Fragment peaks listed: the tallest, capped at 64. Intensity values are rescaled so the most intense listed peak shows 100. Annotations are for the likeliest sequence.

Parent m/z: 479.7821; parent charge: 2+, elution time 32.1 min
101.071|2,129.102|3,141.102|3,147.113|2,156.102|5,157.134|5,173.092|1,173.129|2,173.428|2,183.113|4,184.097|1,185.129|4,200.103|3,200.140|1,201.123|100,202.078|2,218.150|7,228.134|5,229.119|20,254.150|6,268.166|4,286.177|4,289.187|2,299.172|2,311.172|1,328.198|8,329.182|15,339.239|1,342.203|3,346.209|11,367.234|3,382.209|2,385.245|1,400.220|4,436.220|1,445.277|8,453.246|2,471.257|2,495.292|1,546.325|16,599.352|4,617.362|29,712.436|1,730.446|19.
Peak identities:
- 101.07: immonium Q
- 129.10: y(1)-H2O+
- 147.11: y(1)+
- 157.13: internal IA-CO
- 173.09: internal AT
- 185.13: internal IA
- 200.10: internal QA
- 200.14: y(2)-H2O+
- 201.12: a(2)+
- 218.15: y(2)+
- 228.13: internal VQ
- 229.12: b(2)+
- 268.17: internal IAT-H2O
- 286.18: internal IAT
- 299.17: internal VQA
- 328.20: y(3)-H2O+
- 329.18: y(3)-NH3+
- 342.20: b(3)+
- 346.21: y(3)+
- 385.25: internal IATV
- 400.22: internal ATVQ
- 445.28: y(4)+
- 546.33: y(5)+
- 599.35: y(6)-H2O+
- 617.36: y(6)+
- 712.44: y(7)-H2O+
- 730.45: y(7)+
Candidates, best first:
1) DIIATVQAK (0.99)
Mods: none
Matched intensity: 87%
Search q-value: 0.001
Order not fixed by the main ion series: D1-I2

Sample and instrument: The protease used was trypsin. Recorded with HCD fragmentation (instrument: Orbitrap Fusion).